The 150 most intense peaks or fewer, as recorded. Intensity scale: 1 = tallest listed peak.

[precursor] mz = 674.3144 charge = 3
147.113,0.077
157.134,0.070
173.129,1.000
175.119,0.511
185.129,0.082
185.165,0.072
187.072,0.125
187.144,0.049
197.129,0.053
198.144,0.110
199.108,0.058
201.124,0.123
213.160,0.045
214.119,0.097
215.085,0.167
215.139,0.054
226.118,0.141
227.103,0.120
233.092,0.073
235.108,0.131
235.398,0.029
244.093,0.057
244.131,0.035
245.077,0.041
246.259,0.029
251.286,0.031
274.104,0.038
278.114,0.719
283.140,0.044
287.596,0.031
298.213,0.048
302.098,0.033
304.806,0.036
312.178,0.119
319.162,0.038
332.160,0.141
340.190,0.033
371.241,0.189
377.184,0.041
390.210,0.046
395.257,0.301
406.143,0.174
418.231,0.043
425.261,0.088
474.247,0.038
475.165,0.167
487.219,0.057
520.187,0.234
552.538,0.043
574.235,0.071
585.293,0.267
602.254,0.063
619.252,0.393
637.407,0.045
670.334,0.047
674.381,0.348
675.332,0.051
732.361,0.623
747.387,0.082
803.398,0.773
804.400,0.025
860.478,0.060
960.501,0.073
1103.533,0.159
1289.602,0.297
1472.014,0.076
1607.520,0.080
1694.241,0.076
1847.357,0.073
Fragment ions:
175.119 → y1
185.165 → internal VI-CO
187.072 → internal GE
213.160 → internal VI
214.119 → internal NV
215.085 → a2
244.093 → internal GEG
244.131 → internal DK
278.114 → internal YN
302.098 → internal EGD
312.178 → y2
377.184 → internal VYN
406.143 → b3
425.261 → y3
520.187 → b4
585.293 → y4
619.252 → b5
732.361 → y5
803.398 → y6
804.400 → y6 isotope
1103.533 → y9
Peptide: C[Pyro-carbamidomethyl]VYNVIGEGDKAFC[Carbamidomethyl]IHR (moderate, 70%)

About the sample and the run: The sample under study is from Schistosoma mansoni. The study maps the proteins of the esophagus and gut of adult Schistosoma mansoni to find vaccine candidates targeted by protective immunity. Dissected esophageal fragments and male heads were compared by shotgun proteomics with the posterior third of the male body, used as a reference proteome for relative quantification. Sample conditions: material: esophageal fragment; time: adult, 45 days after mouse infection. The digesting enzyme was trypsin.